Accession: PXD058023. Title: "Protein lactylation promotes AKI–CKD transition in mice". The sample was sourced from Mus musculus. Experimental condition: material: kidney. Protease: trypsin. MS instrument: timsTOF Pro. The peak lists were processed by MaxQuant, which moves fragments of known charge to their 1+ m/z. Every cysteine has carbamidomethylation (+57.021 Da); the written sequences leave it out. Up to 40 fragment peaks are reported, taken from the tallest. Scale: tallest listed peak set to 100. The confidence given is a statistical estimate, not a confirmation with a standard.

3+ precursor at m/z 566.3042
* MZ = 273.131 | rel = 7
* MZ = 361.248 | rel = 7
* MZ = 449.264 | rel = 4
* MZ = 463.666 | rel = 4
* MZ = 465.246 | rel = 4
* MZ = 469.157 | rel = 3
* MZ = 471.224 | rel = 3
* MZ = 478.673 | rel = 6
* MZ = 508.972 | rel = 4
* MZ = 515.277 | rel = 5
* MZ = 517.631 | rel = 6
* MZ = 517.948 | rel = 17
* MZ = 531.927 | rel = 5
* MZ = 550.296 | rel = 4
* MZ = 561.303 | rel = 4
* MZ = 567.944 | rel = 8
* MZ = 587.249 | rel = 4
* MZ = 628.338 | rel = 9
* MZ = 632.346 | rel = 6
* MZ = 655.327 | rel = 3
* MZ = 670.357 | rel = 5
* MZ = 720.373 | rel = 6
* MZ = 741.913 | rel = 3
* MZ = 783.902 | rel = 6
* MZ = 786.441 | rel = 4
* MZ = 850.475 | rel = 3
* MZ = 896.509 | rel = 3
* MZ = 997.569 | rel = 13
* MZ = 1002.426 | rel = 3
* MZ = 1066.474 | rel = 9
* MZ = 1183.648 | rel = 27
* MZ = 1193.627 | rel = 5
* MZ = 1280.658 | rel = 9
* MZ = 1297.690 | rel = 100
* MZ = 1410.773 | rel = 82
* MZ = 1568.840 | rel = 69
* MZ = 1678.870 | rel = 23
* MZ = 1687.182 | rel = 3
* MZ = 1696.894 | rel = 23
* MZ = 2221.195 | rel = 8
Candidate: GASAINWTLIHGDK[hydroxyisobutyryl]K
ID confidence: 90%
Modified residues: hydroxyisobutyrylation on K14 | Elemental formula: C76H121N21O23 | Protein's organism: Mus musculus | Precursor neutral mass: 1695.891 Da | Order not shown by the fragments: G1-A2, S3-A4, T8-I10, H11-D13, K14-K15
Assigned peaks:
1297.690  y10
1410.773  y11
1568.840  y13
1183.648  y9
1696.894  prec
997.569  y8
1280.658  y10-17
361.248  y2
515.277  y4-18
670.357  y5